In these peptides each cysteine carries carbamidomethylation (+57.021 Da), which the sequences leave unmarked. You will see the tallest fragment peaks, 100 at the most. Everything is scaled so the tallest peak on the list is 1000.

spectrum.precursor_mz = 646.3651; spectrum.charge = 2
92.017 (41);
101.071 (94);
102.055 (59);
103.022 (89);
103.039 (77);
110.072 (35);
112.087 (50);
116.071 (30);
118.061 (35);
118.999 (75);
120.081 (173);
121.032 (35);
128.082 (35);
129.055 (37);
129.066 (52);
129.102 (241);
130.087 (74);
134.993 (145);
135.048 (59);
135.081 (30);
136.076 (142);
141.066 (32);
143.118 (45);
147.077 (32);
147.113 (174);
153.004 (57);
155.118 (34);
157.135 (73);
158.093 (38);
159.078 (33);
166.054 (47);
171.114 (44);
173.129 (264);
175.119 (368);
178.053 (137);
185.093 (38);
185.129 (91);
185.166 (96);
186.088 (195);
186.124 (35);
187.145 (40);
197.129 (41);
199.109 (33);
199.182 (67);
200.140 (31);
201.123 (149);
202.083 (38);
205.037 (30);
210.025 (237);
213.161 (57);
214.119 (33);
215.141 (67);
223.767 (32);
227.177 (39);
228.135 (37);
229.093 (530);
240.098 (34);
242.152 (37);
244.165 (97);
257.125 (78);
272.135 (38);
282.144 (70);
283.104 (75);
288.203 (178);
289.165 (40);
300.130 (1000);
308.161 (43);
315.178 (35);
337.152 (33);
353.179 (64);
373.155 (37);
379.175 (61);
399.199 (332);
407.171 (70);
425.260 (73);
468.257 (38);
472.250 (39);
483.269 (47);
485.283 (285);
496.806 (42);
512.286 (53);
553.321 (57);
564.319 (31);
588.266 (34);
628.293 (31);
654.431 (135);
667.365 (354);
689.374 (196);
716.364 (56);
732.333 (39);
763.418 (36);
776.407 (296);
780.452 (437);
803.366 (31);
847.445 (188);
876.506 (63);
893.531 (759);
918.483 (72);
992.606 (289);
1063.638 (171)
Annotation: [(175.119, "y1"), (288.203, "y2"), (425.260, "y3"), (553.321, "y4"), (667.365, "y5"), (780.452, "y6"), (893.531, "y7"), (992.606, "y8"), (496.806, "y8^2"), (1063.638, "y9"), (229.093, "b2"), (300.130, "b3"), (399.199, "b4"), (512.286, "b5"), (158.093, "y1-NH3"), (763.418, "y6-NH3"), (876.506, "y7-NH3"), (283.104, "b3-NH3"), (272.135, "a3"), (143.118, "internal AV-CO"), (171.114, "internal AV"), (185.166, "internal VL-CO"), (199.182, "internal LL-CO"), (200.140, "internal LN-CO"), (213.161, "internal VL"), (227.177, "internal LL"), (228.135, "internal LN"), (101.071, "Imm-Q"), (110.072, "Imm-H"), (112.087, "Imm-R-NH3")]
Possible peptides: {"[+43.0058]-GQAVLLNQHIR": "85%"}
Mods: carbamylation on the N-terminus; Organism: Saccharomyces cerevisiae; Precursor neutral mass: 1290.716 Da; Order not fixed by the main ion series: G1-Q2

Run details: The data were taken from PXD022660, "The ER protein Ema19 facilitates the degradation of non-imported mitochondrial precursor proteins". Species in the dataset: Chlamydomonas reinhardtii and Saccharomyces cerevisiae. The sample: material: cell lysate; medium: full medium with 2% glucose; extract: GFP-Trap co-immunoprecipitation, on-bead tryptic digest. Digestion protease: trypsin. Which instrument? Q Exactive HF. These are deconvoluted peaks, so an ion of higher charge, the precursor included, can appear at its 1+ m/z.